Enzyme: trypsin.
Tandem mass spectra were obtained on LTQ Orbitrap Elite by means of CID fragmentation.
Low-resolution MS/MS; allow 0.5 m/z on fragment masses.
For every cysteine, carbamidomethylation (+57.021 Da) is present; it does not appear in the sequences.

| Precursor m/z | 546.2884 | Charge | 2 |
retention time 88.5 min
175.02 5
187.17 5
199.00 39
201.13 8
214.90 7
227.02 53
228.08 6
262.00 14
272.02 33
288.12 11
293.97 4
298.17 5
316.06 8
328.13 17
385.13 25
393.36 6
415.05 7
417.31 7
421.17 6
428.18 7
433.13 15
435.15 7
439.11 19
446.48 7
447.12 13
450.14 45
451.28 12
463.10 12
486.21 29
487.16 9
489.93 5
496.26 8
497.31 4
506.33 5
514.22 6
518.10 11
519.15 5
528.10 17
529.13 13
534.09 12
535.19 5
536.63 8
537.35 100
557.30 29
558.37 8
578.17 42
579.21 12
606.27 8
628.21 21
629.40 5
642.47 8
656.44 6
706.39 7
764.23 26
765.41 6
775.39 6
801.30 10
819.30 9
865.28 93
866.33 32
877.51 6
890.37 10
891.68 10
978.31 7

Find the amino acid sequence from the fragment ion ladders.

Taking the precursor at m/z 546.2884 with its charge of 2+, we get a neutral mass of 1090.562 Da.

y ladder as read from the C-terminus, with water plus a proton (19.018) as the base:
y1 175.02: +156.00 = R
y2 262.00: +86.98 = S
y4 450.14: +188.14 = a gap (could be G + M, or S + T, in either order)
y5 578.17: +128.03 = K/Q
y6 764.23: +186.06 = W
y7 865.28: +101.05 = T
y8 978.31: +113.03 = L/I
Last y ion to whole peptide (MH+): 113.26 = L/I

b series, reading in from the N-terminus, initial value a proton (1.007):
b2 227.02: +226.01 = a gap (could be E + P, or L/I + L/I, in either order)
b3 328.13: +101.11 = T
b4 514.22: +186.09 = W

Putting the steps together: LLTW(K/Q){188.14}SR. This is not a full sequence. Any L could be I.

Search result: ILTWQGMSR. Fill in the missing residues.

- GM: calculated 188.062, observed 188.14
Calculated mass 1090.559 Da; observed 1090.562 Da.

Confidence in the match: confident
Fragment matches:
175.02	y1 +R
262.00	y2 +S
450.14	y4 +GM
578.17	y5 +Q
764.23	y6 +W
865.28	y7 +T
978.31	y8 +L
227.02	b2 +IL
328.13	b3 +T
514.22	b4 +W
496.26	b4-H2O
199.00	a2
486.21	a4
433.13	y4-NH3 or y7++
537.35	precursor-H2O++
451.28	y4 13C
579.21	y5 13C
765.41	y6 13C
866.33	y7 13C